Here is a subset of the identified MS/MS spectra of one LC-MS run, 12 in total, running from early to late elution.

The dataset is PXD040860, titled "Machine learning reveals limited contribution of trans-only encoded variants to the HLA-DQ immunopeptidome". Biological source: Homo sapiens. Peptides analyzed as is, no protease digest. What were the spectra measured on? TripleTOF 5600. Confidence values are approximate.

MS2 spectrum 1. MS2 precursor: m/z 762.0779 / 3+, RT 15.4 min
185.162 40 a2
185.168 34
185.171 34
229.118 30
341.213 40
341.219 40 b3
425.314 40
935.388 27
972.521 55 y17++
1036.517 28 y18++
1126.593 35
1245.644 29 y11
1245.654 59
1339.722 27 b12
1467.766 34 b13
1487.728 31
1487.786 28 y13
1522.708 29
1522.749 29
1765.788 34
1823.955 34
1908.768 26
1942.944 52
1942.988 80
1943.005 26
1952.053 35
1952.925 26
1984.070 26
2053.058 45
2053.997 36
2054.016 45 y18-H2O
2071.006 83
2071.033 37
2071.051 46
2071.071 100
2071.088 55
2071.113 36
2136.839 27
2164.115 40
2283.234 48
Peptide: VIQEEVVEIDGKQVQQKDVT 0.90

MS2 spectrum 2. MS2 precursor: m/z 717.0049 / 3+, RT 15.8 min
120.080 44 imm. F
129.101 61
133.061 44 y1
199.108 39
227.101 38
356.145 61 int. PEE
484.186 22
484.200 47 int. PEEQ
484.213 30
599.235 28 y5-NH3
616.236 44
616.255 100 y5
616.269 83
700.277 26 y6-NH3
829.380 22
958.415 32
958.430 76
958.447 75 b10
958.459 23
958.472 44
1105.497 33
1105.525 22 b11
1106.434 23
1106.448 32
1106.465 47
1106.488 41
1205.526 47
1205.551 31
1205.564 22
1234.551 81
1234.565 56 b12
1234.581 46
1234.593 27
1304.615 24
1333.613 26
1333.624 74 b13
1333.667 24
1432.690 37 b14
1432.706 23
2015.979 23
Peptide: KPPSSGTSSEFEVVTPEEQN 0.90

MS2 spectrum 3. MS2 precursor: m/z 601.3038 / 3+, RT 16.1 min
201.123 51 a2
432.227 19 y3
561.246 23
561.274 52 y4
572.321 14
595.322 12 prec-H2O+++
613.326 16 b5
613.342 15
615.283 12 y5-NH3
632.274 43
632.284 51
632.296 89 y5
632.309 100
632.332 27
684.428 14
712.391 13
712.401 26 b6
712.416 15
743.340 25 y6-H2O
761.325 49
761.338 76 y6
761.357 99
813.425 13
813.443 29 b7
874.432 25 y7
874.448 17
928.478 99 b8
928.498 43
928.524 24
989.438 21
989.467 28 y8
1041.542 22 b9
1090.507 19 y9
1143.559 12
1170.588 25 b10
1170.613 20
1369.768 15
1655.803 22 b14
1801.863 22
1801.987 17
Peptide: DLQKQVTDLEAEREQ 0.99

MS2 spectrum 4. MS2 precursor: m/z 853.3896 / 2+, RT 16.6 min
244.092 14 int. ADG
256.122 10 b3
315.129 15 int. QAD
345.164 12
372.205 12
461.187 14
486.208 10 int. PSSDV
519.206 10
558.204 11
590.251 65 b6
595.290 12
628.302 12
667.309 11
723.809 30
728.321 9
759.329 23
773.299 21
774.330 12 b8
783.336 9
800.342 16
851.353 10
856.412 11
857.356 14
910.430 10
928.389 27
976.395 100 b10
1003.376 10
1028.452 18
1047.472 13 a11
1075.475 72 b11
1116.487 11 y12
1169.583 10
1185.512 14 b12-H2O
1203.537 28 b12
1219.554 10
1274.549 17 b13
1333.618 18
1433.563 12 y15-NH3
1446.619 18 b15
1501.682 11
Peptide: APSYGNPSSDVQADGALG 0.90

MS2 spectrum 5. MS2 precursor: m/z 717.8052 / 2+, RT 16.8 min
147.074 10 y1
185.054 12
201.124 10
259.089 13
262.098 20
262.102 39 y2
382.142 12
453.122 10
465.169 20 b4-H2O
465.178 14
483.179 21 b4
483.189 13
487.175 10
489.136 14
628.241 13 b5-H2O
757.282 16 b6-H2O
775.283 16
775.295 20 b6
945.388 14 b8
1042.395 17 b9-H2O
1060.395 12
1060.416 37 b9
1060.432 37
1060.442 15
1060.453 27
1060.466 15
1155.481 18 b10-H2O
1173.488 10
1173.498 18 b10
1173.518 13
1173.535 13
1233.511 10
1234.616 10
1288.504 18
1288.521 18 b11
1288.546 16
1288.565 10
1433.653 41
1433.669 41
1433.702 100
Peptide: EDHTYEGLDIDQ 0.99

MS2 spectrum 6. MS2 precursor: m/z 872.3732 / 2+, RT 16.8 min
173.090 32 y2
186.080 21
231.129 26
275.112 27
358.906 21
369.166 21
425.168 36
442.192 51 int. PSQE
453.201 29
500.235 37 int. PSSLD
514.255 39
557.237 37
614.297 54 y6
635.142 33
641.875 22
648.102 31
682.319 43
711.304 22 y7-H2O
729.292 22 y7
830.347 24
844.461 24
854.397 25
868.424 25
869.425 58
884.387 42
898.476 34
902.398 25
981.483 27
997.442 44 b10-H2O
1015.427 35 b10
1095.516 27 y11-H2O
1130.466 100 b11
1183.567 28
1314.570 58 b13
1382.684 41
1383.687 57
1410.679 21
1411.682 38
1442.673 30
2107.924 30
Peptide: MPESEGPSSLDPSQEGP 0.90

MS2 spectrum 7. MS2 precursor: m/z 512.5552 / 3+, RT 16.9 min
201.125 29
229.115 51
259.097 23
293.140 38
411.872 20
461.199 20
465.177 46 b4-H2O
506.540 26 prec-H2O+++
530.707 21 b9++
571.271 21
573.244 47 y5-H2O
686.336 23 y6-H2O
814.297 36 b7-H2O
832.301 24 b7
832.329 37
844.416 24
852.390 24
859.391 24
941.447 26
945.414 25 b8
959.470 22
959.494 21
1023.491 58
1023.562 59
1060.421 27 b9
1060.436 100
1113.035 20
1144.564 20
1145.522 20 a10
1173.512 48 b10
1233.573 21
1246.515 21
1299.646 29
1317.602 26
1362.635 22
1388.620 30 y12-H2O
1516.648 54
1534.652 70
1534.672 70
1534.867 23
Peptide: EDHTYEGLDIDQT 0.90

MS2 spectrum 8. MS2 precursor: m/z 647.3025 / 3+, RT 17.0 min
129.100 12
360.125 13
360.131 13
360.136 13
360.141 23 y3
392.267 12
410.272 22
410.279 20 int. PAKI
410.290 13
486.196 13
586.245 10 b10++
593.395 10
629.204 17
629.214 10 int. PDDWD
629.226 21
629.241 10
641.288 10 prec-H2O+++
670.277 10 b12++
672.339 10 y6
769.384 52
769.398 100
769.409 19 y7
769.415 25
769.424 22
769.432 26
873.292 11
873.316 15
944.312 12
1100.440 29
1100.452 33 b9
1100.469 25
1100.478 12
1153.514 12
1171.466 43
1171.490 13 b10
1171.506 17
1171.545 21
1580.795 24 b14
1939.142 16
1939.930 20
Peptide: VKPDDWDEDAPAKIPDE 0.90

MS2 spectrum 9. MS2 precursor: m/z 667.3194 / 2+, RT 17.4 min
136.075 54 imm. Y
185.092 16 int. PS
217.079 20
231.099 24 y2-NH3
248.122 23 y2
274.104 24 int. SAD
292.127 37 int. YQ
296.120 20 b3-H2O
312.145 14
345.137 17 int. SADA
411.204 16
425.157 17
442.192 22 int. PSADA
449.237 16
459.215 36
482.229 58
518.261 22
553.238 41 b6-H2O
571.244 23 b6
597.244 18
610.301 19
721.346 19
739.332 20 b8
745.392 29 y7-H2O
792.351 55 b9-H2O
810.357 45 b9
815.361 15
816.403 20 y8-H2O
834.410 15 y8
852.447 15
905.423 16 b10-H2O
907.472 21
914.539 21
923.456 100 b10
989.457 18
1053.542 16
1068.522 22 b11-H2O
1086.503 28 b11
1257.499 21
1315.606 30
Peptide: EPSADAPAALYQT 0.99

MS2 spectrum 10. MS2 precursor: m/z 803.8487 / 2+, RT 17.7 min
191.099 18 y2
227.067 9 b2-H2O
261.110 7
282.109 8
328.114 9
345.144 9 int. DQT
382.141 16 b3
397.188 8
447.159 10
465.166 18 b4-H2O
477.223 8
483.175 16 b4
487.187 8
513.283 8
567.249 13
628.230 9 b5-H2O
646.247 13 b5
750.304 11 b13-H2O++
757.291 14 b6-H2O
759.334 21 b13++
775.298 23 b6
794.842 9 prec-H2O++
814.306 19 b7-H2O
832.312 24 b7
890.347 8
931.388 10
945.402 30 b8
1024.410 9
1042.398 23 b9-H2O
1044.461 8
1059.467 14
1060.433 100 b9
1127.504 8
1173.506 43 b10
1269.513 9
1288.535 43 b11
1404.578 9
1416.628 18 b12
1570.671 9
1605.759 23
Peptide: EDHTYEGLDIDQTA 0.99

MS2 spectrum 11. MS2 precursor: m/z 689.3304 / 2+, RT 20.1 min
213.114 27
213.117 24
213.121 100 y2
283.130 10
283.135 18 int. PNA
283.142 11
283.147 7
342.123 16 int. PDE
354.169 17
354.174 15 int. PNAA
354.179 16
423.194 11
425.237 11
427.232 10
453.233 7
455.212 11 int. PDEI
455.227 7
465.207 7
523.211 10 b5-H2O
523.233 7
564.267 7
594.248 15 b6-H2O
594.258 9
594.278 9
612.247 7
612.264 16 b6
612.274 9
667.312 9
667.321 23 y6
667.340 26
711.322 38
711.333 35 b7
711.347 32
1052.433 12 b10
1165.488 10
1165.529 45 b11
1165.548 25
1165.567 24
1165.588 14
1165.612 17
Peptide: EEPNAAVPDEIPP 0.90

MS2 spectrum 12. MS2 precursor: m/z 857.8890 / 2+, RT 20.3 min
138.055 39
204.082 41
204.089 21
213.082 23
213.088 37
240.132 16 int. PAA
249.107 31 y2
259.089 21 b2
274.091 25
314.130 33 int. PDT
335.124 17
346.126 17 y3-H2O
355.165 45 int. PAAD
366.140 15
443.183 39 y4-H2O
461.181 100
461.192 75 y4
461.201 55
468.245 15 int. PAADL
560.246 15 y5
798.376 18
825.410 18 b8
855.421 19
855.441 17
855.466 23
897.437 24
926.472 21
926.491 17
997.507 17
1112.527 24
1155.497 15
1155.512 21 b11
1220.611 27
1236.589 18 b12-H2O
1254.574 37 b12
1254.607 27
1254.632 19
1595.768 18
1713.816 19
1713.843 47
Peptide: EEVPAADLSDQVPDTE 0.90